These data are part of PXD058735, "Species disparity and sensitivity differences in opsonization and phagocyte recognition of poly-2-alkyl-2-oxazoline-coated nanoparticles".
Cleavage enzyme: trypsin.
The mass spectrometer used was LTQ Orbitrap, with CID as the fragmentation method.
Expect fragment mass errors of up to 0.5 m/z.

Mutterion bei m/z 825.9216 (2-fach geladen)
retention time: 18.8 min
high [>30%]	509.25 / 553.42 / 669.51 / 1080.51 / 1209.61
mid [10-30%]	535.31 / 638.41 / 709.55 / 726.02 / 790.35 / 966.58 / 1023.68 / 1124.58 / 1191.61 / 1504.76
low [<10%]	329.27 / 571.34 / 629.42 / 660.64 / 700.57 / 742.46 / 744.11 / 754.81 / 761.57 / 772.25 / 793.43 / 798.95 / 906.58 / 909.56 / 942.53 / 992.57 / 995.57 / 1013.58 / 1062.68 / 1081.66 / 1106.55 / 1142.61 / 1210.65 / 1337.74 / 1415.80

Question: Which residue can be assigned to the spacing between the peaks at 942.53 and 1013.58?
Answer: The gap comes to 71.05. The residue that fits is alanine (A), residue mass 71.04.

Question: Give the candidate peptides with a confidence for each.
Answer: EALKEGGGSLAEYQAK (99%)

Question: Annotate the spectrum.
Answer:
* 329.27 = y(3)-NH3
* 509.25 = y(4)
* 553.42 = b(5)-H2O
* 571.34 = b(5)
* 638.41 = y(5)
* 669.51 = y(13) 2+
* 709.55 = y(6)
* 726.02 = y(14) 2+
* 742.46 = b(8)
* 761.57 = y(15) 2+
* 909.56 = y(8)
* 942.53 = b(10)
* 966.58 = y(9)
* 995.57 = b(11)-H2O
* 1013.58 = b(11)
* 1023.68 = y(10)
* 1062.68 = y(11)-H2O
* 1080.51 = y(11)
* 1081.66 = y(11) isotope
* 1124.58 = b(12)-H2O
* 1142.61 = b(12)
* 1191.61 = y(12)-H2O
* 1209.61 = y(12)
* 1210.65 = y(12) isotope
* 1337.74 = y(13)
* 1415.80 = b(14)-H2O
* 1504.76 = b(15)